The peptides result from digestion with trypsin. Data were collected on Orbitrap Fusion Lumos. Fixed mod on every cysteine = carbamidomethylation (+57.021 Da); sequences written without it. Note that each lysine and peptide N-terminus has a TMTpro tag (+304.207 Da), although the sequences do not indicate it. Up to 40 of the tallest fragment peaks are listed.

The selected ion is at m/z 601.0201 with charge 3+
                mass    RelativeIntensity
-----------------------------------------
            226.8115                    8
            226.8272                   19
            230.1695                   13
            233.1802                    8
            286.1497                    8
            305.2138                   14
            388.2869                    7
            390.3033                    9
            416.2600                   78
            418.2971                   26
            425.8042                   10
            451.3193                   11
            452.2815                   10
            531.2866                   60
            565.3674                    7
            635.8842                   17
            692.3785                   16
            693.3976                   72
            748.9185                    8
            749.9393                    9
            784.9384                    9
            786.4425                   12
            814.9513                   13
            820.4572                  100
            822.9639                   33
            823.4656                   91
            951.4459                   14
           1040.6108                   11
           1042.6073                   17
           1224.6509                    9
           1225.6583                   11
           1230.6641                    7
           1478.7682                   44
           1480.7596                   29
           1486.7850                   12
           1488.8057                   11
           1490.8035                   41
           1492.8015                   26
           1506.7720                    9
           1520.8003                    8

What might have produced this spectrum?
  IKFSADDIQR (confident, 99%)

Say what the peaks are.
[(416.26, "y(3)"), (531.29, "y(4)"), (951.45, "y(8)"), (692.38, "y(9)^2"), (418.30, "b(1)"), (425.80, "b(2)^2"), (635.88, "b(6)^2"), (693.40, "b(7)^2"), (749.94, "b(8)^2"), (286.15, "y(2)-NH3"), (390.30, "a(1)"), (305.21, "cleaved tag")]